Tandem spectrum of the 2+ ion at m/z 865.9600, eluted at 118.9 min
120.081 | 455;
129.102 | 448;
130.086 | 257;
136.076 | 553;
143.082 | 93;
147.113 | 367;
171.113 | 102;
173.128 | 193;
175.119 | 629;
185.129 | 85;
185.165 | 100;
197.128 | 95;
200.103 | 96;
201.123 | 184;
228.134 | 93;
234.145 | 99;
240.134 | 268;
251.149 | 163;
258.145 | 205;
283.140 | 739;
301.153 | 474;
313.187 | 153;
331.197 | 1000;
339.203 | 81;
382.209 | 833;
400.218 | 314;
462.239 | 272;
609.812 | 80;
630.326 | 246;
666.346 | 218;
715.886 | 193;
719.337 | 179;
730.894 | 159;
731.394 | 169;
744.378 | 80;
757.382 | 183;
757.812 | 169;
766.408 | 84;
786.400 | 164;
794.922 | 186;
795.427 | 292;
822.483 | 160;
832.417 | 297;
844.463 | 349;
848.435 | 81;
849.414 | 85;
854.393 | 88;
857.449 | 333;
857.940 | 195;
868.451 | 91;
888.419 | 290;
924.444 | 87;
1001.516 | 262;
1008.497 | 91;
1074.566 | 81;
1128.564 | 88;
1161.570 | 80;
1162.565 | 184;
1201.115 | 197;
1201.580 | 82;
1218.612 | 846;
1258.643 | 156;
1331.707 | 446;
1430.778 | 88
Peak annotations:
y1: 147.113
y2: 234.145
y3: 331.197
y4: 462.239
y6: 719.337
y7: 832.417
y9: 1074.566
y11: 1218.612
y11(2+): 609.812
y12: 1331.707
y12(2+): 666.346
y13: 1430.778
y13(2+): 715.886
y14(2+): 766.408
y15(2+): 794.922
b1: 143.082
b2: 200.103
b3: 301.153
b4: 400.218
y1-H2O: 129.102
y1-NH3: 130.086
y3-H2O: 313.187
y11-NH3: 1201.580
y15-NH3(2+): 786.400
b3-H2O: 283.140
b4-H2O: 382.209
parent-NH3(2+): 857.449
int IG: 171.113
int TV-CO: 173.128
int TV: 201.123
int GTV-H2O: 240.134
int GTV: 258.145
y15(2+) isotope: 795.427
Leading candidate: (carb)-VGTVIGSNKLEQMPSK 99%
Modifications: carbamylation on the N-terminus
Chemical formula: C73H127N21O25S
Source protein: Poly [ADP-ribose] polymerase 1 (PARP1, P09874)
Protein's organism: Homo sapiens
Neutral mass: 1729.905 Da
Residues whose order the peaks leave open: G6-S7, N8-K9, E11-Q12

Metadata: The sample was prepared from Homo sapiens. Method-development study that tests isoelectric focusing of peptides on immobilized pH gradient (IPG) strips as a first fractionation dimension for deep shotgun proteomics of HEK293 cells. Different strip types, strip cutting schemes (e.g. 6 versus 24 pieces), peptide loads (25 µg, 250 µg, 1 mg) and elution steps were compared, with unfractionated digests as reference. The sample: run type: fraction series; strain: HEK293; material: cells; dose: 250 µg peptide; fraction: 06. The protease here was trypsin. Precursors were fragmented using HCD.